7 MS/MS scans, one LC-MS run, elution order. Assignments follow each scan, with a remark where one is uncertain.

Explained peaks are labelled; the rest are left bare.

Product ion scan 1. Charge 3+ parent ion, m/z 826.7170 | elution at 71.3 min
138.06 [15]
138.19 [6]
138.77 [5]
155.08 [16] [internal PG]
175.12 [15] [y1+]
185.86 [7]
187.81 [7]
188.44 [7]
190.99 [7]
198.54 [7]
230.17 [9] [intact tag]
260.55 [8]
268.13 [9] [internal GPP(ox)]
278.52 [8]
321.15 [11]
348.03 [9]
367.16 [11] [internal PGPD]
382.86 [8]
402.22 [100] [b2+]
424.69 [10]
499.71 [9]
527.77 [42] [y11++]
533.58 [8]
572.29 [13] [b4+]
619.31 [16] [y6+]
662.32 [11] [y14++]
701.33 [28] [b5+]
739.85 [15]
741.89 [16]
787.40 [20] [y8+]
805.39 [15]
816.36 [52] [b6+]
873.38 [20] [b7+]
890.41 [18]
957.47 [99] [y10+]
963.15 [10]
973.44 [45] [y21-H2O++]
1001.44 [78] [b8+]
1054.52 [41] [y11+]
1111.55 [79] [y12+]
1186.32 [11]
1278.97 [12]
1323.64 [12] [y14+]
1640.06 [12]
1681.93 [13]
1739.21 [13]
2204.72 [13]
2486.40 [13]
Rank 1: (tmt)-GDP(ox)GEDGQPGPDGPP(ox)GPAGTTGQR [75%]; else none of these [25%]

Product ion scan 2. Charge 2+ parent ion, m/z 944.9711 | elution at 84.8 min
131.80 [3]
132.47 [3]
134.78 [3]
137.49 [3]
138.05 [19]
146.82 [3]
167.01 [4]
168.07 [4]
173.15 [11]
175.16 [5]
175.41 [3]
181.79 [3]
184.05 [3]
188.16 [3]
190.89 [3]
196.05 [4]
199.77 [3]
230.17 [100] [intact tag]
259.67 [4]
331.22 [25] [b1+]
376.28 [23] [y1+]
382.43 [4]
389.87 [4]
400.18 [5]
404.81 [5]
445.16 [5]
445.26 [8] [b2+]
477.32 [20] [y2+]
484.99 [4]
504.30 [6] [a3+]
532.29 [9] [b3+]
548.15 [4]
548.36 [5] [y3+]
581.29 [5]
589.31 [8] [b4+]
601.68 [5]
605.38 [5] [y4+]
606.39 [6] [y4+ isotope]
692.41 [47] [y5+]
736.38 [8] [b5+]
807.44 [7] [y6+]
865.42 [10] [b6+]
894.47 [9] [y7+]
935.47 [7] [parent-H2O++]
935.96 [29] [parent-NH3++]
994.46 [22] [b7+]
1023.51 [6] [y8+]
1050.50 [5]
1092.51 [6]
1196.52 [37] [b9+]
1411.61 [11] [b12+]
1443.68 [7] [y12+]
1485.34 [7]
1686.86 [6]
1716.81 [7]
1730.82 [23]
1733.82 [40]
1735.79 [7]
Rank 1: (tmt)-TNSGFEESDSGATK(tmt) with an M+1 precursor [99%]

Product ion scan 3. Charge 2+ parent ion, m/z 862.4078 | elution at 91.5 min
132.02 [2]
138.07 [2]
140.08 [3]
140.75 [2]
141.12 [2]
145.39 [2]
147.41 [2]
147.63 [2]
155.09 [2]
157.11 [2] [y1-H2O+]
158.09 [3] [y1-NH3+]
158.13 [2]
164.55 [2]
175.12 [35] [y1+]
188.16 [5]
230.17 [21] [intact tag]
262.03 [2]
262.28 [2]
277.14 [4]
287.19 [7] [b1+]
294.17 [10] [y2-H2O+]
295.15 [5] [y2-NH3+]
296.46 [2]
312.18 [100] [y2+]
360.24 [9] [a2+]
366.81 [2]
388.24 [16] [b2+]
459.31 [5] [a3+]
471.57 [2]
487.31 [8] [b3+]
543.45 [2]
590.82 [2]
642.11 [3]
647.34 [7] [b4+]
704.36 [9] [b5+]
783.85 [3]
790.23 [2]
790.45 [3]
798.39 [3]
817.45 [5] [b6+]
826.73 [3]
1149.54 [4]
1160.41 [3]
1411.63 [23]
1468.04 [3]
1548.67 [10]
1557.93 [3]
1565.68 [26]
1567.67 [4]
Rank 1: (tmt)-GTVC(cam)GLC(cam)GNFDHR with an M+2 precursor [85%]; else (tmt)-GTVC(cam)GLC(cam)GN(deam)FDHR with an M+1 precursor [15%]

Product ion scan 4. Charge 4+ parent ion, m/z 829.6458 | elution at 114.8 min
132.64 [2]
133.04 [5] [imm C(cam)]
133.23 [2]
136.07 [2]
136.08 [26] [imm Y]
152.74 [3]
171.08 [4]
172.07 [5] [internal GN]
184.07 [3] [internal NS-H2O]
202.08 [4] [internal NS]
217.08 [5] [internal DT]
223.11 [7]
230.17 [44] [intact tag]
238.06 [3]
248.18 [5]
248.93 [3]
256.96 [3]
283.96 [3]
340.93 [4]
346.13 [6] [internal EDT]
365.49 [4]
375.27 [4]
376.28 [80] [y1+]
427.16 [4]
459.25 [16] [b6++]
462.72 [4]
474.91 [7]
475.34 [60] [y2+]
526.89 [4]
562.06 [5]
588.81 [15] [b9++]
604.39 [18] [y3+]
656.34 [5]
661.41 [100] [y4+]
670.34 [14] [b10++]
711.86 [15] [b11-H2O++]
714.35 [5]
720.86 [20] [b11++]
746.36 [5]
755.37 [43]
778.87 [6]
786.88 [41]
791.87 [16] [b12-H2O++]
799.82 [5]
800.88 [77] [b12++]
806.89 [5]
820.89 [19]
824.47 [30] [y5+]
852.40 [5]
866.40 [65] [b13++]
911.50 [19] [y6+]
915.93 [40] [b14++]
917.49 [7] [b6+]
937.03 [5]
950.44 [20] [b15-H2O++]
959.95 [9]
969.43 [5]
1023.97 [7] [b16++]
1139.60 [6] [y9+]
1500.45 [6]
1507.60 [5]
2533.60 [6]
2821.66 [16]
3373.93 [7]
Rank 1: (tmt)-SVTREDTGTYTC(cam)MVSEEGGNSYGEVK(tmt) with an M+1 precursor [99%]

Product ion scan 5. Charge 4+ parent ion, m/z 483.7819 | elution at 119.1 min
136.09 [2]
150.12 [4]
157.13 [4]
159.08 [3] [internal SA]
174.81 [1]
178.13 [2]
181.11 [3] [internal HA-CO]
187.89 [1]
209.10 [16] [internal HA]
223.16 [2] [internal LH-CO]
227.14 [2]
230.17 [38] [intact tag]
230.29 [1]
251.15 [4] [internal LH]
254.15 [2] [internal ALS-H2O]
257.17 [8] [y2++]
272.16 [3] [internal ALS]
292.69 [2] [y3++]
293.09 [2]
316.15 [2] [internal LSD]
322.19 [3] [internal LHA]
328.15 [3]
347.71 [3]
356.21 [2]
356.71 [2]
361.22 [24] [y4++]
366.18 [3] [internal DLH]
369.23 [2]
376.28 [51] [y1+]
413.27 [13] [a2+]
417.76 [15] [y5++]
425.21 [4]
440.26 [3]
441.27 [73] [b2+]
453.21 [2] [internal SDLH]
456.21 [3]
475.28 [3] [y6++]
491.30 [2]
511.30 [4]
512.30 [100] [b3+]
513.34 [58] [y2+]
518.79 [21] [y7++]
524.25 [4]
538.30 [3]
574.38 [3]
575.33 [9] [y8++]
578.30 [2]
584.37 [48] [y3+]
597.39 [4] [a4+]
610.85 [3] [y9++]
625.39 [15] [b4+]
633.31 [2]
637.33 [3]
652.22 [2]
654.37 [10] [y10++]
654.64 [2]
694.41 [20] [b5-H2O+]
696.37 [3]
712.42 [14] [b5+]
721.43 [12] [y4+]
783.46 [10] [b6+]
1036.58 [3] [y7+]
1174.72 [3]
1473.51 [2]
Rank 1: (tmt)-PNALSALSDLHAHK(tmt) [99%]

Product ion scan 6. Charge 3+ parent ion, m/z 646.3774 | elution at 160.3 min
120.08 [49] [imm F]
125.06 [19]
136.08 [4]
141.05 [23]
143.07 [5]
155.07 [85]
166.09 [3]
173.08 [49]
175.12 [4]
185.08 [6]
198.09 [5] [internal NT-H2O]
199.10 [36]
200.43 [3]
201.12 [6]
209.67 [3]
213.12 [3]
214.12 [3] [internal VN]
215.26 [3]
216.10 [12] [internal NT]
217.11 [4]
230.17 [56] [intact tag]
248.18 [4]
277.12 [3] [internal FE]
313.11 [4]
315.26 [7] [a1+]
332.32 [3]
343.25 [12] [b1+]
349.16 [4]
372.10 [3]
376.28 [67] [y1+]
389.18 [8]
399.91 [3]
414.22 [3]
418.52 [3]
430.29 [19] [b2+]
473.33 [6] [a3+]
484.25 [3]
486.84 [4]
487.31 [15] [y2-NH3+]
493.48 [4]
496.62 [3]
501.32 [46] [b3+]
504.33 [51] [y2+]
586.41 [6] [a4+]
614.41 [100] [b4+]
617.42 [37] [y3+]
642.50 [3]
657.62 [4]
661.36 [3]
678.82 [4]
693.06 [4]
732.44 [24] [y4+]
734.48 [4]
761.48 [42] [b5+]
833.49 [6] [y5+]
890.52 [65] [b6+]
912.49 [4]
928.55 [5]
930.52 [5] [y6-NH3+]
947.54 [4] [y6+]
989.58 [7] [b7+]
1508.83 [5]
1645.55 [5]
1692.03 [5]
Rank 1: (tmt)-LSAIFEVNTDLQK(tmt) with an M+1 precursor [99%]

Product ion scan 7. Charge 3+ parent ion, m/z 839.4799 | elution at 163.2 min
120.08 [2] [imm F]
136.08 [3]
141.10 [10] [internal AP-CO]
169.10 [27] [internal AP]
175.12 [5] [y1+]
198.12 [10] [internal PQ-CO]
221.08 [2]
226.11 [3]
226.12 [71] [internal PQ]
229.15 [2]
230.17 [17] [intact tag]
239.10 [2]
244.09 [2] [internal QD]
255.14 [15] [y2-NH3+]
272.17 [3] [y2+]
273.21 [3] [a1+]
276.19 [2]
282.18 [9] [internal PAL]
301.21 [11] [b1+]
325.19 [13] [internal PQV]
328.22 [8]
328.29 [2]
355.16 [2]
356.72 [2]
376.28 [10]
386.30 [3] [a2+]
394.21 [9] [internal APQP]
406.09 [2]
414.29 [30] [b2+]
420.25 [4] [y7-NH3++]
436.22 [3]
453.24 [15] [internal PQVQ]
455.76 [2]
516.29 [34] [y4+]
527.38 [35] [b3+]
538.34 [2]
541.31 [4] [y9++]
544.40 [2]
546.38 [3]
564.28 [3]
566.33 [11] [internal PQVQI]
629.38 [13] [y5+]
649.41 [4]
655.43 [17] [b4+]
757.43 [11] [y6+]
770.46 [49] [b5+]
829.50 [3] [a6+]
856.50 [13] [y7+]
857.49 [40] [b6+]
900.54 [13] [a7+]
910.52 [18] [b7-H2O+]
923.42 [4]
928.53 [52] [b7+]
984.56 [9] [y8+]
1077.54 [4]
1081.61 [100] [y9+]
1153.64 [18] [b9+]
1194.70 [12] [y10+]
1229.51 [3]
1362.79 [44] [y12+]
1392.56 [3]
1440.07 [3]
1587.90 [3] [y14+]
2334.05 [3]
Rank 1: (tmt)-ALLQDSAPQPALPQVQIPFPR with an M+1 precursor [99%]

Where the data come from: Sample from Homo sapiens. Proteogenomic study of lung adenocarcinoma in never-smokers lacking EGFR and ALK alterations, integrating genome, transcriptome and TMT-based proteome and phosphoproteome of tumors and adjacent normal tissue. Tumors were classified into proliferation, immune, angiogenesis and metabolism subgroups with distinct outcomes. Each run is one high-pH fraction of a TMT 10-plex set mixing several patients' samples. Sample conditions: material: lung tissue; clinical group: never-smoker lung adenocarcinoma without EGFR or ALK alteration; extract: tryptic peptides, high-pH reversed-phase fraction, global proteome; fraction: 12. Digested with trypsin. MS/MS on Q Exactive, fragmentation by HCD.